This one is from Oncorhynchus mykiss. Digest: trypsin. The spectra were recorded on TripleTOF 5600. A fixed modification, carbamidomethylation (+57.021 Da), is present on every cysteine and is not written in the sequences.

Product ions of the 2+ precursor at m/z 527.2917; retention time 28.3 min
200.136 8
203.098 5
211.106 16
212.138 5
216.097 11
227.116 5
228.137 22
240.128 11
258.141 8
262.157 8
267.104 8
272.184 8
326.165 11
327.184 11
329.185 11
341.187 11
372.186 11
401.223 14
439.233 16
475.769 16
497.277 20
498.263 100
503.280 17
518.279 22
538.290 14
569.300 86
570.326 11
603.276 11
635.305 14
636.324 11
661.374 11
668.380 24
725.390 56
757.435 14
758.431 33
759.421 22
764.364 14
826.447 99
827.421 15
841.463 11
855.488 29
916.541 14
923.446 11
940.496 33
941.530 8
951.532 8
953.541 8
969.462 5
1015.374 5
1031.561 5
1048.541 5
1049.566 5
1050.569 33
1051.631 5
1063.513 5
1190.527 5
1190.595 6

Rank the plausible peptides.
  INTGVAPPER [strong]

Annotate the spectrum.
a2	200.136
b2-NH3	211.106
b2	228.137
b3	329.185
y3	401.223
y4	498.263
prec-H2O++	518.279
b6-H2O	538.290
y5	569.300
b7-NH3	636.324
y6	668.380
y7	725.390
y8	826.447
y9-NH3	923.446
y9	940.496

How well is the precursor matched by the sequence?
Using the theoretical m/z of 527.2880, one obtains an error of +7.0 ppm.